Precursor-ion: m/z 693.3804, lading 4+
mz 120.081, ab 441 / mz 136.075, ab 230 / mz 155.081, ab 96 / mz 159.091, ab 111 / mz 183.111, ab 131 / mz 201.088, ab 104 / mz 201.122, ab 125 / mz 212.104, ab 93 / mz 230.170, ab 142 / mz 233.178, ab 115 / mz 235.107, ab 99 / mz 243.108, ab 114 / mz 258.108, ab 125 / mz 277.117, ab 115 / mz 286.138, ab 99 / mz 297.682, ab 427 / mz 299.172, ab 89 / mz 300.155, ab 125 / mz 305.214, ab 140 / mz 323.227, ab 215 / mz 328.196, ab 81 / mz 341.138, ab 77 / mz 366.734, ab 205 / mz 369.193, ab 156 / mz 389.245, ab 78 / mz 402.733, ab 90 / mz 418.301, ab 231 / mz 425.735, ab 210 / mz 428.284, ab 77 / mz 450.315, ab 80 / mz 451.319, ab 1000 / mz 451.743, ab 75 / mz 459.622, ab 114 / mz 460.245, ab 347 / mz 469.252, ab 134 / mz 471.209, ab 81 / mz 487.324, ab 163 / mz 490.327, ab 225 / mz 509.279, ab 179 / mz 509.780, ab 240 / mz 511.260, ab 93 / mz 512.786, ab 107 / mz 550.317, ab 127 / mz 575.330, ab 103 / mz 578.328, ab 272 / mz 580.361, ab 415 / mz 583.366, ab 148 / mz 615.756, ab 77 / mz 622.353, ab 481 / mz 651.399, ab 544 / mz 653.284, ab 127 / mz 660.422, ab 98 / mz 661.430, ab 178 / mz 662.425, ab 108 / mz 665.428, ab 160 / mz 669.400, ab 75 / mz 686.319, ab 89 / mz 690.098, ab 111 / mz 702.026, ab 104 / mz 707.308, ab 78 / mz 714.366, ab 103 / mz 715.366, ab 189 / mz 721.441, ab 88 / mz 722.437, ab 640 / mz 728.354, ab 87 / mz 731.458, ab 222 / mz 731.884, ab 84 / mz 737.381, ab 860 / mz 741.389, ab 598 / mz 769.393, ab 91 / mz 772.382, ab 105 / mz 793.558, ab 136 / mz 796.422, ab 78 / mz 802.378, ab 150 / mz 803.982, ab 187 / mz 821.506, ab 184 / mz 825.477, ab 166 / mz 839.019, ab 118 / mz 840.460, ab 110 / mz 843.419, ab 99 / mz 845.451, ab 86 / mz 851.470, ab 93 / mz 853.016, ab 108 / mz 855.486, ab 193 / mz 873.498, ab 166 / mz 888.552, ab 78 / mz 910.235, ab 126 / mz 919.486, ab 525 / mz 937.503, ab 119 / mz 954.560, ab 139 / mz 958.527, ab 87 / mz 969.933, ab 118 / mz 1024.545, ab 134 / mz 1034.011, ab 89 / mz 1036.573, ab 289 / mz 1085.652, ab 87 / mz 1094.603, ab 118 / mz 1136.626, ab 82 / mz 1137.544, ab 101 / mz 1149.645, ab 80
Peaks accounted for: 451.319 = y1 | 580.361 = y2 | 651.399 = y3 | 722.437 = y4 | 821.506 = y5 | 509.279 = b2 | 622.353 = b3 | 737.381 = b4 | 937.503 = b6 | 1036.573 = b7 | 1149.645 = b8 | 873.498 = b6-CH4SO | 919.486 = b6-H2O | 1085.652 = b8-CH4SO | 243.108 = int. GAN | 286.138 = int. GID | 299.172 = int. ANI | 300.155 = int. EVA | 305.214 = intact tag
Assignment: (tmtpro)-M(ox)GIDISVLMGANIANEVAAEK(tmtpro), confident
PTMs: a TMTpro tag on the N-terminus, oxidation on M1 and a TMTpro tag on K21
Calculated mass: 2769.4902 Da
Mass error: +0.8 ppm
Cleavages seen: 11 of 20
Organism: Homo sapiens
Observed mass: 2769.492 Da

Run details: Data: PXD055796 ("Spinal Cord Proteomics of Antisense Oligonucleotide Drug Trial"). The sample was taken from Homo sapiens. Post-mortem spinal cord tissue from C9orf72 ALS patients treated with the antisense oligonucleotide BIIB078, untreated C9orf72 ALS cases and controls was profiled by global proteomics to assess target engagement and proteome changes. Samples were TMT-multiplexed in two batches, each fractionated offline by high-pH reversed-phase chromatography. Sample details: run type: fraction series; material: spinal cord tissue; extract: high-pH reversed-phase peptide fraction; fraction: 06. Protease used: trypsin. Fragmentation: HCD; instrument: Orbitrap Astral.